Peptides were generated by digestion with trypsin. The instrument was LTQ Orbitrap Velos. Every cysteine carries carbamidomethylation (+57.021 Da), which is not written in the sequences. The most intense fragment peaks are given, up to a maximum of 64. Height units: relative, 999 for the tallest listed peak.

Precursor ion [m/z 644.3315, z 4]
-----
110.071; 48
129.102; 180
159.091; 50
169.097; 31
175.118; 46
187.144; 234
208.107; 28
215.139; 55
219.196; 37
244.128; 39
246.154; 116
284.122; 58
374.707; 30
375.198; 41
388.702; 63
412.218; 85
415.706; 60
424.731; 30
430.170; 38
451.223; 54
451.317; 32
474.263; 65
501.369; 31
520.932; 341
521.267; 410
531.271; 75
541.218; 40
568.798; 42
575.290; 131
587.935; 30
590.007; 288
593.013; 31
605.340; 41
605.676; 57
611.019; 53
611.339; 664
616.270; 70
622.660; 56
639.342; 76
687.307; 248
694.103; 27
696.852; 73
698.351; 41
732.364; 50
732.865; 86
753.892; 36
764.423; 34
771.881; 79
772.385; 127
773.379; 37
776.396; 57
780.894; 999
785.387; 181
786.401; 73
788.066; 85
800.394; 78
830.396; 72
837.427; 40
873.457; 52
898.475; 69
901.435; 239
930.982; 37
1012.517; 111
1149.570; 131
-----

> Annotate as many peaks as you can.
| m/z | ion |
|---|---|
| 110.071 | H immonium |
| 159.091 | W immonium |
| 169.097 | int(PA) |
| 175.118 | y1+ |
| 187.144 | a2+ |
| 215.139 | b2+ |
| 244.128 | int(DK) |
| 246.154 | y2+ |
| 284.122 | int(PAD) |
| 375.198 | y3+ |
| 412.218 | int(PADK) |
| 415.706 | b7++ |
| 430.170 | int(GWDA) |
| 451.223 | b8++ |
| 474.263 | y4+ |
| 520.932 | y14+++ |
| 521.267 | y14+++ iso1 |
| 575.290 | y10++ |
| 639.342 | y11++ |
| 696.852 | y12++ |
| 698.351 | y6+ |
| 732.364 | y13++ |
| 732.865 | y13++ iso1 |
| 771.881 | y14-H2O++ |
| 772.385 | y14-NH3++ |
| 773.379 | b14-NH3++ |
| 780.894 | y14++ |
| 785.387 | y7+ |
| 830.396 | b7+ |
| 837.427 | y15++ |
| 898.475 | y8+ |
| 901.435 | b8+ |
| 1012.517 | y9+ |
| 1149.570 | y10+ |

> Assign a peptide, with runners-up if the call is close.
1) TIKEGWDAIPADKHNISSHVEAR [0.99]

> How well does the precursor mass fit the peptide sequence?
Calculated m/z: 644.3319; error: -0.7 ppm.

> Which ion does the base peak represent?
m/z: 780.894 | Ion: y14++ | Description: the last 14 residues (PADKHNISSHVEAR), charge 2+

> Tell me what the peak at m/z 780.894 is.
m/z 780.894 is due to y14++, that is, the last 14 residues (PADKHNISSHVEAR), charge 2+.

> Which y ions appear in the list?
y1, y2, y3, y4, y6, y7, y8, y9, y10, y11, y12, y13, y14 and y15.